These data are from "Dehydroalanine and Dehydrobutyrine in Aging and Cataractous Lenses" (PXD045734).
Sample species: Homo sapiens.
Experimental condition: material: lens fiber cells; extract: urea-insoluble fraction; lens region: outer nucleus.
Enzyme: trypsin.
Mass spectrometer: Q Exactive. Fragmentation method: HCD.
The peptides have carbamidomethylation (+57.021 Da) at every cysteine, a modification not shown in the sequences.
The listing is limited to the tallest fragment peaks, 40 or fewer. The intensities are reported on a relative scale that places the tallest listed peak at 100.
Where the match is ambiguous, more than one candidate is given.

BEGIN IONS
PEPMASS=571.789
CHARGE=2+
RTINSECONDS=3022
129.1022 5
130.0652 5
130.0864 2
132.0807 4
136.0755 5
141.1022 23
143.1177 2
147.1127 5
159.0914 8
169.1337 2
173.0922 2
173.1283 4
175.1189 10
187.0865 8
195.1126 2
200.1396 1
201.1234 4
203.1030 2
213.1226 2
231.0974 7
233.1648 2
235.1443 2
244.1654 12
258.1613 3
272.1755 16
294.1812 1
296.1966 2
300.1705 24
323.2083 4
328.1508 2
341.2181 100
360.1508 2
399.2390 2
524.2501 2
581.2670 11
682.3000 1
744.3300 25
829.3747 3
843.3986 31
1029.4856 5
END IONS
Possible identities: {"LWVYGFSDR": 0.99}
PTMs: none; Elemental formula: C55H75N13O14; Calculated mass: 1141.5556 Da; Cleavages seen: 6 of 8; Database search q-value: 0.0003; Organism: Homo sapiens; Termini: one end was not made by the enzyme; Order not shown by the fragments: F6-D8
Assigned peaks:
| m/z | ion |
|---|---|
| 136.0755 | imm(Y) |
| 159.0914 | imm(W) |
| 175.1189 | y1 |
| 272.1755 | a2 |
| 300.1705 | b2 |
| 360.1508 | y3-17 |
| 399.2390 | b3 |
| 524.2501 | y4 |
| 581.2670 | y5 |
| 744.3300 | y6 |
| 843.3986 | y7 |
| 1029.4856 | y8 |